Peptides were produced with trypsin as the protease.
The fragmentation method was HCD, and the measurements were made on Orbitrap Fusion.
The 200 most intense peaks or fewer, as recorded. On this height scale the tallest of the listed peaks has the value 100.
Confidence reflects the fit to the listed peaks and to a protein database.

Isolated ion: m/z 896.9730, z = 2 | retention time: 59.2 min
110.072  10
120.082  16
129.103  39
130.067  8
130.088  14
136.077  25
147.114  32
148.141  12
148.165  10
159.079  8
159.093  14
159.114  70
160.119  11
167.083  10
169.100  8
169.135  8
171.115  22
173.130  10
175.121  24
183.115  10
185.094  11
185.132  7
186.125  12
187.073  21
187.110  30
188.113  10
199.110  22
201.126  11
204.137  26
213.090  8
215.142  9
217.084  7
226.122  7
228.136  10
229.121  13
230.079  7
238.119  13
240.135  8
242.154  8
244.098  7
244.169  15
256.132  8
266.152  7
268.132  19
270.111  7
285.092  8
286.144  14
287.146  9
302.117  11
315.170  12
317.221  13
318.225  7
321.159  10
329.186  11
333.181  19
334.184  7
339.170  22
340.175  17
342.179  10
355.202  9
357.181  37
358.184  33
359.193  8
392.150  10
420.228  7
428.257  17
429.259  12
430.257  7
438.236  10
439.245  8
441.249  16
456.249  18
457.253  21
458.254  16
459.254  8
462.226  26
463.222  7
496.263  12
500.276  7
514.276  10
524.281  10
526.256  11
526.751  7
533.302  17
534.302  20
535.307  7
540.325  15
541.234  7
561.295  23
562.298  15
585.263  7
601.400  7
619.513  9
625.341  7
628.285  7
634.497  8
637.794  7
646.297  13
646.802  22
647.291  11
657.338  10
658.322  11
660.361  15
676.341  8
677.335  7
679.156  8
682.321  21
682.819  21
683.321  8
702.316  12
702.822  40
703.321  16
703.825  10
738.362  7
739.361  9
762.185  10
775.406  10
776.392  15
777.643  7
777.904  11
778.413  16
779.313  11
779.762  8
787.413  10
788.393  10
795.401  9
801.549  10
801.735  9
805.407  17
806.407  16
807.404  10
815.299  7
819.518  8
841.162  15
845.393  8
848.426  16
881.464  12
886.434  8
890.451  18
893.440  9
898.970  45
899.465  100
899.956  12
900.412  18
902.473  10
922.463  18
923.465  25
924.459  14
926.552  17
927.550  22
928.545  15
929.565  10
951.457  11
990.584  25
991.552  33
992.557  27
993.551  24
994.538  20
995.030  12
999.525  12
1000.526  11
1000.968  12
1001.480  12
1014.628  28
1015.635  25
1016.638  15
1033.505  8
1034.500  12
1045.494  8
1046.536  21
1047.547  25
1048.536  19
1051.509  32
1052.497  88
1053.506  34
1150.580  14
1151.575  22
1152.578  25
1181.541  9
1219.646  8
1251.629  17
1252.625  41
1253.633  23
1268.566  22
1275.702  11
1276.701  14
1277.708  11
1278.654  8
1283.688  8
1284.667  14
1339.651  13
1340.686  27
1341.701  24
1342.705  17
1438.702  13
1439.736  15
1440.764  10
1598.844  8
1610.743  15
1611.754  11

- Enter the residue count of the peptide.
  The peptide is 17 residues long.

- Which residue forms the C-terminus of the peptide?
  K, that is, lysine.

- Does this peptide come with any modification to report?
  Yes. Reportable: oxidation on M10.

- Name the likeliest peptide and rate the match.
  TPSAVGYQPM(ox)LVSEIGK 0.99

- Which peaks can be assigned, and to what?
  147.114 y1
204.137 y2
317.221 y3
533.302 y5
199.110 b2
286.144 b3
357.181 b4
456.249 b5
676.341 b7
129.103 y1-H2O
130.088 y1-NH3
186.125 y2-H2O
187.110 y2-NH3
428.257 y4-H2O
268.132 b3-H2O
339.170 b4-H2O
438.236 b5-H2O
658.322 b7-H2O
171.115 a2
329.186 a4
136.077 Imm-Y
188.113 y2-NH3 isotope